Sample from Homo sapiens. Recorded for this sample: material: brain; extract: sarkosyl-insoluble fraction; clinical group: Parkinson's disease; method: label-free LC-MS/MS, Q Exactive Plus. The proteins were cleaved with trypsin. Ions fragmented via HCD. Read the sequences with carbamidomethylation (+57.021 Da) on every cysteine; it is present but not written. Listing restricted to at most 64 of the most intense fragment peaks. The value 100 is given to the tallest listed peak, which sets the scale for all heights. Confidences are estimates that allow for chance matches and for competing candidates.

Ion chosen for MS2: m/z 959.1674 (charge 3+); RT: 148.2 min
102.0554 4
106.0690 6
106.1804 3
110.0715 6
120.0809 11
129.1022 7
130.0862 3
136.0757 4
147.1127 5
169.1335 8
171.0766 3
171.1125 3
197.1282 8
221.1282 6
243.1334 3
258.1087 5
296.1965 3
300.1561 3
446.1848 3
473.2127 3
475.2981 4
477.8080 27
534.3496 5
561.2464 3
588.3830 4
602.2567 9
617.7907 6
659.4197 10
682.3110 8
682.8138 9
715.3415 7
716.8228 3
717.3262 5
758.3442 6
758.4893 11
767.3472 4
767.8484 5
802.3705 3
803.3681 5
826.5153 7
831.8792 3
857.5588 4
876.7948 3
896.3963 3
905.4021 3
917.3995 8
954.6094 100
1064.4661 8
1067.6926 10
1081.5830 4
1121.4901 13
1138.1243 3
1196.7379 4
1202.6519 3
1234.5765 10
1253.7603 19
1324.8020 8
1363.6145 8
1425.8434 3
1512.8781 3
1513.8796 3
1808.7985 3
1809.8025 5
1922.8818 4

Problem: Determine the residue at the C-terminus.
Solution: K (lysine).

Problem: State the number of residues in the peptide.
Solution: Number of residues: 27.

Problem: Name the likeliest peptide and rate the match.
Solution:
1. TFSHELSDFGLESTAGEIPVVAIRTAK [99%]

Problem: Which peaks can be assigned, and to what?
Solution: immonium E (102.0554); immonium H (110.0715); immonium F (120.0809); y1-18 (129.1022); y1-17 (130.0862); y1 (147.1127); internal PV-28 (169.1335); internal GL (171.1125); internal PV (197.1282); a2 (221.1282); internal EL (243.1334); internal AGE (258.1087); internal PVV (296.1965); internal GLE (300.1561); b4 (473.2127); y4 (475.2981); y9^2+ (477.8080); y10^2+ (534.3496); b10^2+ (561.2464); y5 (588.3830); b5 (602.2567); b11^2+ (617.7907); y6 (659.4197); b12^2+ (682.3110); b12^2+ isotope (682.8138); b6 (715.3415); b13-18^2+ (716.8228); b13-18^2+ isotope (717.3262); y7 (758.4893); b14-18^2+ (767.3472); b14-18^2+ isotope (767.8484); b7 (802.3705); y8 (857.5588); b8 (917.3995); y9 (954.6094); b9 (1064.4661); y10 (1067.6926); b10 (1121.4901); y11 (1196.7379); b11 (1234.5765); y12 (1253.7603); y13 (1324.8020); b12 (1363.6145); y14 (1425.8434); y15 (1512.8781); y15 isotope (1513.8796); b17 (1808.7985); b17 isotope (1809.8025)

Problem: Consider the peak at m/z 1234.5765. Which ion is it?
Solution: The peak at m/z 1234.5765 is assigned to b11, which represents the first 11 residues (TFSHELSDFGL), charge 1+.